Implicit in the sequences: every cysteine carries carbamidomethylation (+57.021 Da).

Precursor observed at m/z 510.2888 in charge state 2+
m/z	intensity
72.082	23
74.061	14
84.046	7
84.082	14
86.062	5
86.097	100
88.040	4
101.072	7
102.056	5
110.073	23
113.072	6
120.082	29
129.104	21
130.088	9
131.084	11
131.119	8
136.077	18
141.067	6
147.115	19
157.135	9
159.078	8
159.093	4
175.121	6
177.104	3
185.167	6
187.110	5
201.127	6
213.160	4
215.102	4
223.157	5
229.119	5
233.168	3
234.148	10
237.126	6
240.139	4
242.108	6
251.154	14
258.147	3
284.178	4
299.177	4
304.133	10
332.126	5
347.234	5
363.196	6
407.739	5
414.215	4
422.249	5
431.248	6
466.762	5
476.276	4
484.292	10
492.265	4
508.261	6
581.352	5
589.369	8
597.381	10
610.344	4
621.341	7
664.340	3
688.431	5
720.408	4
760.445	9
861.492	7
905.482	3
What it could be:
  GTTYLHLSK 0.99
Modifications: none | Molecular formula: C46H74N12O14 | Calculated monoisotopic mass: 1018.5447 Da | Share of listed intensity explained: 57% | Protein's organism: Homo sapiens | Observed mass: 1018.563 Da
Peak identities:
ion	m/z
y1	147.115
y2	234.148
y3	347.234
y4	484.292
y5	597.381
y6	760.445
y7	861.492
y7 2+	431.248
b2	159.078
y1-H2O	129.104
y1-NH3	130.088
y7-H2O 2+	422.249
b2-H2O	141.067
a2	131.084
internal-LS	201.127
internal-LH-CO	223.157
internal-LH	251.154
internal-YLH	414.215
immonium T	74.061
immonium K-NH3	84.082
immonium L/I	86.097
immonium H	110.073
immonium Y	136.077

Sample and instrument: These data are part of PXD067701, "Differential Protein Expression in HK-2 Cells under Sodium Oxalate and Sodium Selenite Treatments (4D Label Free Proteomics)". The analysed material came from Homo sapiens. Experimental condition: strain: HK-2; material: cells. Protease used: trypsin. Mass spectrometer Q Exactive, fragmentation HCD.